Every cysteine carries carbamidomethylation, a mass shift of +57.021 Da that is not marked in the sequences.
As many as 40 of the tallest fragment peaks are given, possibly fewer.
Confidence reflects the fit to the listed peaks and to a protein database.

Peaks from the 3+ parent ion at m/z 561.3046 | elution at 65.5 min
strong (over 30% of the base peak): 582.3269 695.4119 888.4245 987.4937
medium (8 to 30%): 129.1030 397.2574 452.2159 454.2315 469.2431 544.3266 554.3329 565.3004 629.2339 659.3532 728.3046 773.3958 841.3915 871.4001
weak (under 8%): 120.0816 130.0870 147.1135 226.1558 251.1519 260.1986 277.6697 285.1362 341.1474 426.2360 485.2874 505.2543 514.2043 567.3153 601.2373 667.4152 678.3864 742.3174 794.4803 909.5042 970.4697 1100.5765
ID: KPENILVDNDFHIK [almost certain, 99%]
Precursor error: +5.0 ppm; Protein: Receptor-interacting serine/threonine-protein kinase 1 (RIPK1, Q13546); Measured neutral mass: 1680.892 Da; Order taken from the database: K1-P2, E3-N4
Interpreted peaks:
imm. F	120.0816
y1-H2O	129.1030
y1-NH3	130.0870
y1	147.1135
b2	226.1558
HI internal	251.1519
y2	260.1986
FH internal	285.1362
PEN internal	341.1474
y3	397.2574
b4-NH3	452.2159
PENI internal	454.2315
b4	469.2431
NDFH internal	514.2043
y4	544.3266
a5	554.3329
b5-NH3	565.3004
PENIL internal	567.3153
b5	582.3269
y5	659.3532
a6	667.4152
b6-NH3	678.3864
b6	695.4119
y6	773.3958
b7	794.4803
y7-NH3	871.4001
y7	888.4245
b8	909.5042
y8-NH3	970.4697
y8	987.4937
y9	1100.5765

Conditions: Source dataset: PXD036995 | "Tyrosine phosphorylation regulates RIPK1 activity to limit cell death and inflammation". The sample analysed here came from Homo sapiens. Sample conditions: strain: HEK293T; material: cells; genotype: overexpression of Flag-tagged human RIPK1; treatment: anti-Flag pull-down of Flag-RIPK1; extract: anti-Flag immunoprecipitate, in-gel tryptic digest. The proteins underwent trypsin digestion. Spectra from Orbitrap Fusion, fragmentation method HCD.